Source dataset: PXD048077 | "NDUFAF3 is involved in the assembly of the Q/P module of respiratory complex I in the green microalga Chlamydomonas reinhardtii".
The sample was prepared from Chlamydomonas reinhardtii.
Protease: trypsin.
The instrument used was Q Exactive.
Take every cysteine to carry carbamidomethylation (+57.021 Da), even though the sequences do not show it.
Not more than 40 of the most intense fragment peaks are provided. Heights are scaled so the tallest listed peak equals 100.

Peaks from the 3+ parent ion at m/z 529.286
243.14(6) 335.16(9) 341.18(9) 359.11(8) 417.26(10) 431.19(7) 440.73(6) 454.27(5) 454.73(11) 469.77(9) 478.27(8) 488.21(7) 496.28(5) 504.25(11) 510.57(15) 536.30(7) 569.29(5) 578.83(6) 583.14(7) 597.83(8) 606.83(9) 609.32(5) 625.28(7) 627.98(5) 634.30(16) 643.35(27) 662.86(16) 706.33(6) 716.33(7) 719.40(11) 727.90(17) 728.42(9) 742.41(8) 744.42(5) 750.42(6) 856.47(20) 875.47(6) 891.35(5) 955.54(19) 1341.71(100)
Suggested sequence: MLEGTVVNVPEKGGR
Probability: 99%
Formula: C67H116N20O22S | Share of listed intensity explained: 54% | Bonds covered: 9 of 14 | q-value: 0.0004 | Protein match: Uncharacterized protein (CHLRE_16g663350v5, A0A2K3CTN7) | Position in protein: 359-373 | Stretches of unproven order: T5-V6, P10-E11, K12-R15
Explained peaks: y4 = 417.26, b4 = 431.19, y9^2 = 478.27, y12-18^2 = 597.83, y12^2 = 606.83, y6 = 643.35, y13-17^2 = 662.86, y14^2 = 727.90, y7 = 742.41, y8 = 856.47, y9 = 955.54, y13 = 1341.71